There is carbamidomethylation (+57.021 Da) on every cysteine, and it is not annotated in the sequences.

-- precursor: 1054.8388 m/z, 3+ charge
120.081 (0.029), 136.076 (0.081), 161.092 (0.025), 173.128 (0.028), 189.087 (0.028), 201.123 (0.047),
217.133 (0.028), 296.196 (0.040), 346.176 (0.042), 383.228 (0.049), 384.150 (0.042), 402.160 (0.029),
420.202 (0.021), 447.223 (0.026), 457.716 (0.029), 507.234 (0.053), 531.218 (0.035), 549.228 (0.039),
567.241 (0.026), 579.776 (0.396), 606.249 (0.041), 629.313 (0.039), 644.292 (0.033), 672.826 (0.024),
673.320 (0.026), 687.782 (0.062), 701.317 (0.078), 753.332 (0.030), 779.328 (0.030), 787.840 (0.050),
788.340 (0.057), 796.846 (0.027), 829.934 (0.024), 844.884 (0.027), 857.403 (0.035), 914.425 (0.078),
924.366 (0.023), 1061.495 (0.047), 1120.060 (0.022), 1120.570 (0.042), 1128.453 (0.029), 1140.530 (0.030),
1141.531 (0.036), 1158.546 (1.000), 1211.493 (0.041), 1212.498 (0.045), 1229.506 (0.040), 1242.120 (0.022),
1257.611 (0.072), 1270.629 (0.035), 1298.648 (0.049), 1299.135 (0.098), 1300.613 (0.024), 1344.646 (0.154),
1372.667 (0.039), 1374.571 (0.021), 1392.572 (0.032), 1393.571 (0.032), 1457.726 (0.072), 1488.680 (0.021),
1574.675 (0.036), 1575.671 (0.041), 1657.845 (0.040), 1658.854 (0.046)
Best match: TSSGSFGGNEGFTYISLLSVPFGGVGHSGMGR
How sure: 99%
Chemical formula: C139H208N38O45S
Theoretical neutral mass: 3161.4876 Da
Error: +2.2 ppm
Share of listed intensity explained: 77%
Backbone bonds with an ion: 18 of 31
Precursor neutral mass: 3161.495 Da
Order not fixed by the main ion series: T1-S2, S3-F6, G7-E10, G11-F12, S16-L17, G24-V25, G29-R32
Peak assignments:
120.081 (0.029) <imm. F>, 136.076 (0.081) <imm. Y>, 161.092 (0.025) <a2+>, 173.128 (0.028) <internal IS-CO>, 189.087 (0.028) <b2+>, 201.123 (0.047) <internal IS>,
217.133 (0.028) <?>, 296.196 (0.040) <?>, 346.176 (0.042) <?>, 383.228 (0.049) <?>, 384.150 (0.042) <?>, 402.160 (0.029) <b5-H2O+>,
420.202 (0.021) <y4+>, 447.223 (0.026) <?>, 457.716 (0.029) <y10++>, 507.234 (0.053) <y5+>, 531.218 (0.035) <?>, 549.228 (0.039) <b6-H2O+>,
567.241 (0.026) <b6+>, 579.776 (0.396) <y12++>, 606.249 (0.041) <b7-H2O+>, 629.313 (0.039) <y13++>, 644.292 (0.033) <y6+>, 672.826 (0.024) <y14++>,
673.320 (0.026) <?>, 687.782 (0.062) <?>, 701.317 (0.078) <y7+>, 753.332 (0.030) <?>, 779.328 (0.030) <?>, 787.840 (0.050) <?>,
788.340 (0.057) <?>, 796.846 (0.027) <?>, 829.934 (0.024) <?>, 844.884 (0.027) <?>, 857.403 (0.035) <y9+>, 914.425 (0.078) <y10+>,
924.366 (0.023) <b10+>, 1061.495 (0.047) <y11+>, 1120.060 (0.022) <y22++>, 1120.570 (0.042) <y22++ isotope>, 1128.453 (0.029) <b12+>, 1140.530 (0.030) <y12-H2O+>,
1141.531 (0.036) <y12-H2O+ isotope>, 1158.546 (1.000) <y12+>, 1211.493 (0.041) <b13-H2O+>, 1212.498 (0.045) <b13-H2O+ isotope>, 1229.506 (0.040) <b13+>, 1242.120 (0.022) <?>,
1257.611 (0.072) <y13+>, 1270.629 (0.035) <?>, 1298.648 (0.049) <?>, 1299.135 (0.098) <?>, 1300.613 (0.024) <?>, 1344.646 (0.154) <y14+>,
1372.667 (0.039) <?>, 1374.571 (0.021) <?>, 1392.572 (0.032) <b14+>, 1393.571 (0.032) <b14+ isotope>, 1457.726 (0.072) <y15+>, 1488.680 (0.021) <?>,
1574.675 (0.036) <b16-H2O+>, 1575.671 (0.041) <b16-NH3+>, 1657.845 (0.040) <y17+>, 1658.854 (0.046) <y17+ isotope>

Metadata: Origin (species): Homo sapiens. Proteins were cut into peptides with trypsin. The technique used to fragment the peptides was HCD.